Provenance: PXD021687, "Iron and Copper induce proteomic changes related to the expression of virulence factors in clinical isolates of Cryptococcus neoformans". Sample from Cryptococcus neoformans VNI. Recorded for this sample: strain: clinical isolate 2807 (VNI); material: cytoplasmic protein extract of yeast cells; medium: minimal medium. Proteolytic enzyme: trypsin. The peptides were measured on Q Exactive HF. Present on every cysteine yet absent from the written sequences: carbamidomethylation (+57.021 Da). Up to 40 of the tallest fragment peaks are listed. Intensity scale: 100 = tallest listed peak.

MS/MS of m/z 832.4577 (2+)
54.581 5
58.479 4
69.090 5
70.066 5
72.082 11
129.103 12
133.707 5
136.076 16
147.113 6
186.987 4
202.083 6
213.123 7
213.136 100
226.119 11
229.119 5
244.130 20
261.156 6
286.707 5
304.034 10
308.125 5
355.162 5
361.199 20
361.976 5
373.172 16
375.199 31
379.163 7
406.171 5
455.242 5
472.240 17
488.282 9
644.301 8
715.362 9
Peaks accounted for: y1 at 147.113, y2 at 261.156, y3 at 375.199, y4 at 488.282, b3 at 244.130, b4 at 373.172, b5 at 472.240, b7 at 715.362, y1-H2O at 129.103, b3-H2O at 226.119, b4-H2O at 355.162, internal-VE at 229.119, imm(V) at 72.082, imm(Y) at 136.076
Peptide: GSVEVKDGKLYINNK
Confidence: almost certain
Modified residues: none; Formula: C73H122N20O24; Theoretical neutral mass: 1662.8941 Da; Bonds covered: 8 of 14; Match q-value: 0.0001; From protein: Glyceraldehyde-3-phosphate dehydrogenase (CNAG_06699, J9VRH1); Species: Cryptococcus neoformans; Measured neutral mass: 1662.901 Da; Order not fixed by the main ion series: G1-V3, K6-D7, G8-Y11